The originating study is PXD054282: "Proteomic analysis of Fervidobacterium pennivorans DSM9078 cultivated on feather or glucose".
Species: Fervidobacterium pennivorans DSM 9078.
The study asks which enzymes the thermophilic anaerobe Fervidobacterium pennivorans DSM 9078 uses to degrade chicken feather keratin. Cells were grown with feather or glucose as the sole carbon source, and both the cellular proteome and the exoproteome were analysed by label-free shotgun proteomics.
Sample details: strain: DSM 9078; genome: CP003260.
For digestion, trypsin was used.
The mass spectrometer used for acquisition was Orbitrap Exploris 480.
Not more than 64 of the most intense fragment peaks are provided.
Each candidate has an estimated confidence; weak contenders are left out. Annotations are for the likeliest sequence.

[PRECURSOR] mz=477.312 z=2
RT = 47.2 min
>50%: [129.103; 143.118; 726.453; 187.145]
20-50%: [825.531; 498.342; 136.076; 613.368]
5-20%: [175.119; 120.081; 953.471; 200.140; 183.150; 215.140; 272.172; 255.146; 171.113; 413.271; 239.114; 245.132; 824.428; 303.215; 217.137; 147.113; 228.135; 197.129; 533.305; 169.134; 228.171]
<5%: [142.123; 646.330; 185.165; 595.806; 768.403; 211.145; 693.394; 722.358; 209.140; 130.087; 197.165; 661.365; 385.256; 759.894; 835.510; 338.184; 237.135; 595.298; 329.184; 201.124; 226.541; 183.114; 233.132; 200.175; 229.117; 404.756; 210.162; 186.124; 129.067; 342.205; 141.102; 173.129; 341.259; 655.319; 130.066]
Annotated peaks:
m/z 175.119: y1+ +R
m/z 272.172: y2+ +P
m/z 385.256: y3+ +I
m/z 498.342: y4+ +L
m/z 613.368: y5+ +D
m/z 726.453: y6+ +I
m/z 228.171: b2+ +KV
m/z 341.259: b3+ +I
m/z 255.146: y2-NH3+
m/z 210.162: b2-H2O+
m/z 211.145: b2-NH3+
m/z 200.175: a2+
m/z 342.205: int IDL
Best hit: KVIDLIPR - firm
Mods: none
Bonds covered: 6 of 7
Species: Fervidobacterium pennivorans
Residues whose order the peaks leave open: K1-V2